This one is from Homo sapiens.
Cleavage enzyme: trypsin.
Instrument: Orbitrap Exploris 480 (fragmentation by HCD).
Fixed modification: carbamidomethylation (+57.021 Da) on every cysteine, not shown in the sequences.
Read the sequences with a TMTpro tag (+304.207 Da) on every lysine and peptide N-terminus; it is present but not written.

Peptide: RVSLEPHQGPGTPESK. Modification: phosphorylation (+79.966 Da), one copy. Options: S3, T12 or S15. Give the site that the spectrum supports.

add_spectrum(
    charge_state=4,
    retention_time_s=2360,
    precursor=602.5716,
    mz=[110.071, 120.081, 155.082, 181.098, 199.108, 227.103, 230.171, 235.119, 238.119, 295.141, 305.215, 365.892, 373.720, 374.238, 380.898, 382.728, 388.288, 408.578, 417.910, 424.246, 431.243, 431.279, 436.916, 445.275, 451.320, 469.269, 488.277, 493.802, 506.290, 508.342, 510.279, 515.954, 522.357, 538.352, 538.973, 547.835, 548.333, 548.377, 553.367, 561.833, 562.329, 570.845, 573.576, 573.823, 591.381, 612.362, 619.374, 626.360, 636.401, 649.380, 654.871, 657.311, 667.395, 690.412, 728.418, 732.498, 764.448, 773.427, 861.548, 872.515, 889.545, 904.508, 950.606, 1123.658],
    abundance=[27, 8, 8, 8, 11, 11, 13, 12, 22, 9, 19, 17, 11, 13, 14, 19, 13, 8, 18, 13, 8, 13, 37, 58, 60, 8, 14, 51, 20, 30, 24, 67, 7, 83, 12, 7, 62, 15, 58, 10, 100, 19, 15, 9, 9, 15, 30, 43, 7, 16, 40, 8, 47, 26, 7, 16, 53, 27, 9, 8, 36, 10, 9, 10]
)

On the basis of y_2 at 538.352, y_3 at 667.395 and y_4 at 764.448, the site that fits is T12, not S15. Judged by b_5^2+ at 445.275, b_6^2+ at 493.802 and b_7^2+ at 562.329, the fit is to T12 and not to S3. Site = T12; peptide = RVSLEPHQGPGT(ph)PESK.

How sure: 0.99
Matched peaks:
110.071  H immonium
155.082  internal-GP
199.108  internal-EP-CO
227.103  internal-EP
235.119  internal-PH
305.215  intact tag
373.720  y_4-H2O^2+
382.728  y_4^2+
417.910  b_8^3+
424.246  y_5-H3PO4^2+
436.916  b_9^3+
445.275  b_5^2+
451.320  y_1
469.269  b_10^3+
488.277  b_11^3+
493.802  b_6^2+
538.352  y_2
562.329  b_7^2+
626.360  b_8^2+
649.380  y_3-H2O
654.871  b_9^2+
667.395  y_3
764.448  y_4
773.427  b_12-H3PO4^2+
861.548  a_5
872.515  b_5-NH3
889.545  b_5
904.508  y_6-H3PO4
1123.658  b_7